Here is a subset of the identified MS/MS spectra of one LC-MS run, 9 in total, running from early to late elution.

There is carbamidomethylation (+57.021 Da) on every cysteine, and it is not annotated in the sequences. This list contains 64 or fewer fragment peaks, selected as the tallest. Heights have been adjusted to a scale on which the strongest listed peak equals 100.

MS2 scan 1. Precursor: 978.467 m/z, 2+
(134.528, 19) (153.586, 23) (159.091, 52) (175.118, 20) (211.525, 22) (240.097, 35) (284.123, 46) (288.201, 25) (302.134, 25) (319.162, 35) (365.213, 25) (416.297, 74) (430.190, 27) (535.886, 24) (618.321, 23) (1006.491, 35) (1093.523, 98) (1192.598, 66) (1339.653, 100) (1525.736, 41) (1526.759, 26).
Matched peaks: {"y3 +LRK": 416.297, "y8": 1006.491, "y9 +S": 1093.523, "y10 +V": 1192.598, "y11 +F": 1339.653, "y12 +W": 1525.736, "b3 +ATE": 302.134, "b4 +Q": 430.190, "b3-H2O": 284.123, "W immonium": 159.091}
Interpretation: ATEQWFVSMETNDLRK at M+1 (90%)

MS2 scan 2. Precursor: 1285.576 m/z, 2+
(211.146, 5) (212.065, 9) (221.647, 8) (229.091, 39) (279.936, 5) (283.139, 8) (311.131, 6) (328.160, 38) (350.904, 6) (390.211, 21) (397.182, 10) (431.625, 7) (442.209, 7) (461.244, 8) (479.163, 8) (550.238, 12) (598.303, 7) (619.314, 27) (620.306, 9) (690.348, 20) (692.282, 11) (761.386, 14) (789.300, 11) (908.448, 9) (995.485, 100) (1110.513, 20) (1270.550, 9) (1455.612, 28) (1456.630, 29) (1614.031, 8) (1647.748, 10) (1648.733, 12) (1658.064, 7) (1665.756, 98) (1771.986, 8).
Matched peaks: {"y3 +TNR": 390.211, "y4 +A": 461.244, "y6 +GT": 619.314, "y7 +A": 690.348, "y8 +A": 761.386, "y9 +F": 908.448, "y10 +S": 995.485, "y11 +N(+0.98)": 1110.513, "y12 +C": 1270.550, "y15 +GGA": 1455.612, "y17 +PI": 1665.756, "b2 +NN": 229.091, "b3 +V": 328.160, "b6 +CFG": 692.282, "y17-H2O": 1647.748, "y17-NH3": 1648.733, "b2-NH3": 212.065, "b3-NH3": 311.131, "b8-NH3": 789.300}
Interpretation: NNVCFGGGVPIGGACN(+0.98)SFAAGTATNR (99%)

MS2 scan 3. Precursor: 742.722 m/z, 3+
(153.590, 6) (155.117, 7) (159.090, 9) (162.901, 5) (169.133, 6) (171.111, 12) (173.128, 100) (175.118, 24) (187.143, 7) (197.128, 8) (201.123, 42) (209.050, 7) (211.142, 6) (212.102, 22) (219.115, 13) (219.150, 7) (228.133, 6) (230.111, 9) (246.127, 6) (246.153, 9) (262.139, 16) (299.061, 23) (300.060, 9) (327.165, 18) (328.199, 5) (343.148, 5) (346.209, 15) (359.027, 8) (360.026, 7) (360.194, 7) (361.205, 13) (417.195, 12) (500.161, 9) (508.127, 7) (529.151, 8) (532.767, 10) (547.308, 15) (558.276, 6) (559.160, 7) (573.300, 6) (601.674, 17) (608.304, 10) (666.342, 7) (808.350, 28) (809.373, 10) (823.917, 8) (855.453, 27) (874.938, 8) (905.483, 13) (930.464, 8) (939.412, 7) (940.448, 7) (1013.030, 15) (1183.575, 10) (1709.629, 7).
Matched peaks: {"y2 +DK": 262.139, "y3 +V": 361.205, "y5 +SV": 547.308, "y15++": 855.453, "y18++ +TDV": 1013.030, "b2 +SL": 201.123, "b4 +TD": 417.195, "b16-NH3++": 874.938, "a2": 173.128, "W immonium": 159.090}
Interpretation: SLTDVPGRWESLTHVSVVDK at M+1 (90%)

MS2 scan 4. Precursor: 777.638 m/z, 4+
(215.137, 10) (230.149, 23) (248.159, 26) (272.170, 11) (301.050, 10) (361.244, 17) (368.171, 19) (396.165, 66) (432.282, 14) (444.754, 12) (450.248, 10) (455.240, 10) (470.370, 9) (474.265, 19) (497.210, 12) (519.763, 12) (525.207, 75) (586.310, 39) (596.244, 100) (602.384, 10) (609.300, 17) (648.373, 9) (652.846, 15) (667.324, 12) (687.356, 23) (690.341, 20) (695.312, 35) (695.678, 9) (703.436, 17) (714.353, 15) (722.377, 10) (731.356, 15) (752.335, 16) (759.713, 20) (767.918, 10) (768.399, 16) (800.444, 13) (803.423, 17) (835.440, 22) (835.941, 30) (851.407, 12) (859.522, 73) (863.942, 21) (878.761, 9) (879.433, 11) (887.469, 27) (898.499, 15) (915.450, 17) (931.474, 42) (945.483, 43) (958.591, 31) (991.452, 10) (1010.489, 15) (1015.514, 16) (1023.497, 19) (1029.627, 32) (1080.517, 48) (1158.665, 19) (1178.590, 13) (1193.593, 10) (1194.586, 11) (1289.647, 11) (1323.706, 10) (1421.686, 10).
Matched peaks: {"y4": 474.265, "y6 +TD": 690.341, "y7 +I": 803.423, "y9 +GY": 1023.497, "y10 +G": 1080.517, "y11++ +H": 609.300, "b7++": 444.754, "b14++": 835.440, "b15++ +G": 863.942, "b16++ +Y": 945.483, "b19+++ +HGG": 714.353, "b14++ 13C": 835.941}
Interpretation: YRELLGRPVPFPEDGYHGGYITDVAER at M+1 (90%)

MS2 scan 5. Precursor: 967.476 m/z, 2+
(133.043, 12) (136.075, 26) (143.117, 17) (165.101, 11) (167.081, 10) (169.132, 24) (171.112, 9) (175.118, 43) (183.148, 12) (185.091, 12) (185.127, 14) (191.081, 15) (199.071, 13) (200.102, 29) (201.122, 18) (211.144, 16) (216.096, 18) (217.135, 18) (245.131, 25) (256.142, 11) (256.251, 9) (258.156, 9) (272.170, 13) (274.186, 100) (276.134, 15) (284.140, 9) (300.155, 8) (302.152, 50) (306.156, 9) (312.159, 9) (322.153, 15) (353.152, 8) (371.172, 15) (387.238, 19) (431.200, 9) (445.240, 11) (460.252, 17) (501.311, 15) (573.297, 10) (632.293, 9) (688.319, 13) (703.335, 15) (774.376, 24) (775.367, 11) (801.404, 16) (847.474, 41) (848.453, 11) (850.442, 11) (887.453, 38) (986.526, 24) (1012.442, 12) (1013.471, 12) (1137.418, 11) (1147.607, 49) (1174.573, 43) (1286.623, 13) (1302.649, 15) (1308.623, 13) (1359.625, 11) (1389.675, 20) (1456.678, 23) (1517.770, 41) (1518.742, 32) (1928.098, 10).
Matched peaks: {"y1 +R": 175.118, "y2 +V": 274.186, "y4 +AD": 460.252, "y6 +GD": 632.293, "y7 +A": 703.335, "y8 +A": 774.376, "y9 +L": 887.453, "y10 +V": 986.526, "y12 +GM": 1174.573, "y13 +Q": 1302.649, "y14 +S": 1389.675, "y15 +E": 1518.742, "b2 +LM": 245.131, "b3 +G": 302.152, "b3-H2O": 284.140, "b15-NH3": 1456.678, "a2": 217.135, "int(GI-CO)": 143.117, "int(GI)": 171.112, "int(LA)": 185.127, "int(AAG)": 200.102, "int(SQ)": 216.096, "int(GIE)": 300.155}
Interpretation: LMGIESQGMVLAAGDADVR at M+1 (99%)

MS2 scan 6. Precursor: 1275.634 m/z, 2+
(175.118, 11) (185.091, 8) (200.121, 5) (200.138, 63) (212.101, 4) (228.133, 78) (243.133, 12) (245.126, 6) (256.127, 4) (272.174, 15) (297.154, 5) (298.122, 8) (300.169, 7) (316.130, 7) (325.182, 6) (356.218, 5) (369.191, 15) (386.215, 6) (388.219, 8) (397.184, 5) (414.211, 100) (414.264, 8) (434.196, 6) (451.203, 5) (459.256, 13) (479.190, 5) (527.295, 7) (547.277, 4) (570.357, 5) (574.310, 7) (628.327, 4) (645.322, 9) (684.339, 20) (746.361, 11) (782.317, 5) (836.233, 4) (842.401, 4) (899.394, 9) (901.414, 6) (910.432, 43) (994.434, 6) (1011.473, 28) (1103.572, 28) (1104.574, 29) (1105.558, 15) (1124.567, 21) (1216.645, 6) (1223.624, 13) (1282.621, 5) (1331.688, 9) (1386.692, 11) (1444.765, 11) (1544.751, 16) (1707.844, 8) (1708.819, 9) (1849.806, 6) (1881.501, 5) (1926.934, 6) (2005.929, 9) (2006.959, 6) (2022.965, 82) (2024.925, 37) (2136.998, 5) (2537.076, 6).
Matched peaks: {"y1 +R": 175.118, "y4 +SGD": 434.196, "y5 +L": 547.277, "y6 +H": 684.339, "y8 +PE": 910.432, "y9 +T": 1011.473, "y10 +I": 1124.567, "y11 +V": 1223.624, "y12 +Y": 1386.692, "y14 +GT": 1544.751, "y15 +Y": 1707.844, "y18 +PSM": 2022.965, "b2 +NI": 228.133, "b3 +W": 414.211, "b4 +I": 527.295, "y18-NH3": 2005.929, "b3-NH3": 397.184, "a2": 200.138, "a3": 386.215, "int(PS)": 185.091, "int(IW-CO)": 272.174, "int(PSM-H2O)": 298.122, "int(IW)": 300.169, "int(PSM)": 316.130, "int(PSMY)": 479.190}
Interpretation: NIWIPSMYGTYVITPEHLSGDR at M+1 (90%)

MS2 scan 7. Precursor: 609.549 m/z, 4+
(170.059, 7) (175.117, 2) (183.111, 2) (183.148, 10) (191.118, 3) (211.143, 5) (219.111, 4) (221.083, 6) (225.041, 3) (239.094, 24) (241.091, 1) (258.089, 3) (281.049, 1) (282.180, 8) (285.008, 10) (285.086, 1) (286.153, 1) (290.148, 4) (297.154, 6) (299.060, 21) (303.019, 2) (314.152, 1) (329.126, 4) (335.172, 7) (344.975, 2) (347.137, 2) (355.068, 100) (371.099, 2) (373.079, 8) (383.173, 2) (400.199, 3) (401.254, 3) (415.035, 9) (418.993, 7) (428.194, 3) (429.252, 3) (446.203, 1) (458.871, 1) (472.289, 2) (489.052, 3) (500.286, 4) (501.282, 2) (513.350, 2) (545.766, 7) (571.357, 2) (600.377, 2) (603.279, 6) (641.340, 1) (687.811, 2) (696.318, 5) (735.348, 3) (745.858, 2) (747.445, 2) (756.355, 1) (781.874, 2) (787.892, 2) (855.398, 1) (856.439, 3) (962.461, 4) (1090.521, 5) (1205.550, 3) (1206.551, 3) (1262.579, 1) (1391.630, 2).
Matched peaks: {"y3 +GMK": 335.172, "y6 +ERN(+0.98)": 735.348, "y8 +NI": 962.461, "y10 +GA": 1090.521, "y10++": 545.766, "y11 +D": 1205.550, "y11++": 603.279, "y12 +W": 1391.630, "y12++": 696.318, "y13++ +V": 745.858, "b4": 347.137, "b5 +V": 446.203, "y12-NH3++": 687.811, "b4-H2O": 329.126, "b5-H2O": 428.194, "b9-H2O": 856.439, "y11 13C": 1206.551}
Interpretation: AGMSVPIAFAVWDGANIERN(+0.98)GMK (85%)

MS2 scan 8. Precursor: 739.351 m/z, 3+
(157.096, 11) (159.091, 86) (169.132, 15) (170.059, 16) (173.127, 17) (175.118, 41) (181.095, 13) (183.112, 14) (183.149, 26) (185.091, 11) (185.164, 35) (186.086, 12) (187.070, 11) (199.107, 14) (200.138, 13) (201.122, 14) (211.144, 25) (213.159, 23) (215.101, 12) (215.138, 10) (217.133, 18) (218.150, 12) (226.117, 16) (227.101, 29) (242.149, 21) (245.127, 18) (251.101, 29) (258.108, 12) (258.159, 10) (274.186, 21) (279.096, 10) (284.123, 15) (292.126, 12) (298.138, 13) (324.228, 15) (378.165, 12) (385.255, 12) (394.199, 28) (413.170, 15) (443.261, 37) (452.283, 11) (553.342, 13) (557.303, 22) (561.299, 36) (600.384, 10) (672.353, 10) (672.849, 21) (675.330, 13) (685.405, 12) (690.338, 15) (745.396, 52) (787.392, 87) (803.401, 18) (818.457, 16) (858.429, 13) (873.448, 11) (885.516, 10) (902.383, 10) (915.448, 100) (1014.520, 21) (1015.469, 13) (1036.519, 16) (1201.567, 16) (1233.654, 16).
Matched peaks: {"y1 +R": 175.118, "y5": 561.299, "y6 +E": 690.338, "y7 +P": 787.392, "y7++": 394.199, "y8 +A": 858.429, "y9 +G": 915.448, "y10 +V": 1014.520, "b2 +AD": 187.070, "b9": 902.383, "int(GAP)": 226.117, "int(GPE)": 284.123, "int(APE)": 298.138, "int(PFMIW)": 675.330, "W immonium": 159.091}
Interpretation: ADGGPEPFMIWVGAPEGESIR at M+1 (99%)

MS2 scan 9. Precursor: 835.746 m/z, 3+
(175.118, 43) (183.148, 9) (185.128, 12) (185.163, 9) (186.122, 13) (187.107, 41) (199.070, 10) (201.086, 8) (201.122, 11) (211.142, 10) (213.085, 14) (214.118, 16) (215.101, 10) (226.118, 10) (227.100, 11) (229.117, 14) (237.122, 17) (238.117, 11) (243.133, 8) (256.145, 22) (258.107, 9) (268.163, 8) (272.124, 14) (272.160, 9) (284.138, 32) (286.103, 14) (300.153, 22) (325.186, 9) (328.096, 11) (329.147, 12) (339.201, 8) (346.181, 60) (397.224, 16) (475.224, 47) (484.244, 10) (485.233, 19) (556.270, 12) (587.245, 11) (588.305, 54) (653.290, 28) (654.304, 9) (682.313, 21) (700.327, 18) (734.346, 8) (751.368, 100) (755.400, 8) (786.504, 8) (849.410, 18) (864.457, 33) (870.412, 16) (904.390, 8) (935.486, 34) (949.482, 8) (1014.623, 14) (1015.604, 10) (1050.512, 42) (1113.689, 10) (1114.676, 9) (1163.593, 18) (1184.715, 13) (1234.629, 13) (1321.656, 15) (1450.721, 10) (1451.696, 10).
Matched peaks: {"y1 +R": 175.118, "y3 +GN": 346.181, "y4 +E": 475.224, "y4++": 238.117, "y5 +L": 588.305, "y6 +Y": 751.368, "y7 +L": 864.457, "y8 +A": 935.486, "y9 +D": 1050.512, "y10 +L": 1163.593, "y11 +A": 1234.629, "y12 +S": 1321.656, "y13 +E": 1450.721, "b5": 587.245, "b6 +L": 700.327, "y6-NH3": 734.346, "b3-H2O": 286.103, "b6-H2O": 682.313, "int(AL)": 185.128, "int(TV)": 201.122, "int(EP)": 227.100, "int(VE)": 229.117, "int(LE)": 243.133, "int(PW-CO)": 256.145, "int(LGP)": 268.163, "int(SAL)": 272.160, "int(PW)": 284.138, "int(ALD)": 300.153, "int(PWL)": 397.224}
Interpretation: SSEPWLGPTVESALDALYLEGNR at M+1 (99%)

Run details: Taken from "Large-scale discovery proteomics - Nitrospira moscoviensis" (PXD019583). This sample is of Nitrospira moscoviensis origin. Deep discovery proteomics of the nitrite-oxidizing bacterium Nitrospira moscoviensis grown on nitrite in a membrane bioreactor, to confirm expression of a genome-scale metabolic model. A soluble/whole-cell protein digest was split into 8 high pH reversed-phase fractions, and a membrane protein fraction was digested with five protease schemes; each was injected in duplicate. Conditions of this sample: run type: fraction series; strain: M-1; genome: NZ_CP011801.1; material: cells; medium: NOB mineral salts medium with nitrite; setting: membrane bioreactor, steady state; extract: soluble protein fraction, high pH reversed-phase fractionated; fraction: high pH fraction 6. Protease: trypsin. The spectra were recorded on Q Exactive.